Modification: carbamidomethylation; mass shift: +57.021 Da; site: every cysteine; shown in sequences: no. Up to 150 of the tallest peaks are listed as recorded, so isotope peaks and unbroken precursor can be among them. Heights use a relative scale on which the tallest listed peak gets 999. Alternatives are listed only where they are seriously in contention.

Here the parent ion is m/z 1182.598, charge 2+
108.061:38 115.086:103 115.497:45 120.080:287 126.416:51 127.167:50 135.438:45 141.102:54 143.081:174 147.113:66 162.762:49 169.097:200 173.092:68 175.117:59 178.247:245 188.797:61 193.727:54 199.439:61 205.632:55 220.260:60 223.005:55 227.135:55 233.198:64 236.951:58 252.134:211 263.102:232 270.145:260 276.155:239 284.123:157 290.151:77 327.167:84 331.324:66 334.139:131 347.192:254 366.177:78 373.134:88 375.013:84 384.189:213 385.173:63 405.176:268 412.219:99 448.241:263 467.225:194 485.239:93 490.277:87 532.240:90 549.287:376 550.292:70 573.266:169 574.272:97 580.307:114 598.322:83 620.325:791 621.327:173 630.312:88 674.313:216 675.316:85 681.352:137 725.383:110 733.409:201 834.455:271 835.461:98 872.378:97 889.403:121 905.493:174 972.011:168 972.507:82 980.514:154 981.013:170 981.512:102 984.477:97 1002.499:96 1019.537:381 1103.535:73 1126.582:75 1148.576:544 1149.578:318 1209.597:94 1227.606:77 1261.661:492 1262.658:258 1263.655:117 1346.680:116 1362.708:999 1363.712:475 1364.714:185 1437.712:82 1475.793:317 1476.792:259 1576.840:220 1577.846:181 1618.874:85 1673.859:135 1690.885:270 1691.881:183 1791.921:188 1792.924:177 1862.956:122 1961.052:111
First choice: unknown
Measured neutral mass: 2363.181 Da

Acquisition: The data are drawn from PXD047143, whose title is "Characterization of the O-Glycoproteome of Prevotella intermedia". Species: Prevotella intermedia ATCC 25611 = DSM 20706. The sample: strain: ATCC 25611. Protein cleavage by trypsin. The spectra were recorded on Orbitrap Fusion Lumos.